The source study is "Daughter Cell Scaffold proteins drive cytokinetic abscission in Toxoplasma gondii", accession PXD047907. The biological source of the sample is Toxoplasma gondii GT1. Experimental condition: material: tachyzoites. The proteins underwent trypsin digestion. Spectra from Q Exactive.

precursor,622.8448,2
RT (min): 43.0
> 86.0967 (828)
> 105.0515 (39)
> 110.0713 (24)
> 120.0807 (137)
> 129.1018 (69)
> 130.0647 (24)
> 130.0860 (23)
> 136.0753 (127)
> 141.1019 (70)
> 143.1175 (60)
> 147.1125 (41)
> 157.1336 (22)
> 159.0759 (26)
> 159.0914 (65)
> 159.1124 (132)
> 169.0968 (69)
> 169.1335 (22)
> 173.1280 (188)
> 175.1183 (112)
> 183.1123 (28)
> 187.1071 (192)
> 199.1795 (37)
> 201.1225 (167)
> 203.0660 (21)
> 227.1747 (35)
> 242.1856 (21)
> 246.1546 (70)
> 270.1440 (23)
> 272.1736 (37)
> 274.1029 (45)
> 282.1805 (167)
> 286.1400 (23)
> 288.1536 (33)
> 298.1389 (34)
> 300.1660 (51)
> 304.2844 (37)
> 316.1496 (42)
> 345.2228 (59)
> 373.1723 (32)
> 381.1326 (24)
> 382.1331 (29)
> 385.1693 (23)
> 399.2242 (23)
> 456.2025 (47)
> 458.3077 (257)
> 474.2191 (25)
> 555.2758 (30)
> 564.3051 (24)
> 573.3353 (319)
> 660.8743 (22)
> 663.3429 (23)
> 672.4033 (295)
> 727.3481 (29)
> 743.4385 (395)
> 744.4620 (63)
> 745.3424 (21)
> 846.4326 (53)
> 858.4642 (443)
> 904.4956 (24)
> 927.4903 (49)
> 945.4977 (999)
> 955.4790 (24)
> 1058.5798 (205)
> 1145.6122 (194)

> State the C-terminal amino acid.
R, arginine.

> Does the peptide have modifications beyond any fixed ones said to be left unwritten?
No, nothing to report.

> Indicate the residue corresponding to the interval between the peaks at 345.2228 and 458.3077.
The gap is 113.0849, which matches leucine or isoleucine (L/I), residue mass 113.0841.

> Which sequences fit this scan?
VSLSDAVDLVAR
Conf.: 0.99
Competing matches: none

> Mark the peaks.
immonium L/I (86.0967), a2 (159.1124), b2-H2O (169.0968), internal SL-CO (173.1280), y1 (175.1183), internal SL-H2O (183.1123), b2 (187.1071), internal SL (201.1225), internal SD (203.0660), y2 (246.1546), internal SLS-H2O (270.1440), internal SDA (274.1029), b3-H2O (282.1805), internal DAV (286.1400), internal SLS (288.1536), internal LSD-H2O (298.1389), internal LSD (316.1496), y3 (345.2228), internal SDAV (373.1723), internal AVDL (399.2242), y4 (458.3077), b6-H2O (555.2758), y11-H2O(2+) (564.3051), y5 (573.3353), y6 (672.4033), y7 (743.4385), y8 (858.4642), y9-H2O (927.4903), y9 (945.4977), y10 (1058.5798), y11 (1145.6122)

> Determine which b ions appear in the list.
b2.

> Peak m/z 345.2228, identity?
The peak at m/z 345.2228 is assigned to y3, which represents the last 3 residues (VAR), charge 1+.